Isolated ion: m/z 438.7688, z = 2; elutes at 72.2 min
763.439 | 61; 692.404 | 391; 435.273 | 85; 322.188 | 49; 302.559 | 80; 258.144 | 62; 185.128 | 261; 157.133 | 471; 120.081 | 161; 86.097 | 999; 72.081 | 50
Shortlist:
* LASGLLFR: 0.99
Elemental formula: C41H69N11O10
Precursor mass error: +0.2 ppm
Matched intensity: 95%
Backbone bonds with an ion: 4 of 7
Stretches of unproven order: S3-L5, F7-R8
Fragment annotation:
763.439 | 61 y7; 692.404 | 391 y6; 435.273 | 85 y3; 322.188 | 49 y2; 302.559 | 80 none; 258.144 | 62 internal-SGL; 185.128 | 261 b2; 157.133 | 471 a2; 120.081 | 161 Imm-F; 86.097 | 999 Imm-L/I; 72.081 | 50 none

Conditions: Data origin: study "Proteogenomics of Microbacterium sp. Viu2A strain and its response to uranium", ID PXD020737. Sample: Microbacterium sp. Conditions of this sample: strain: Viu2A. Peptides were generated by digestion with trypsin. These spectra were measured on Q Exactive HF.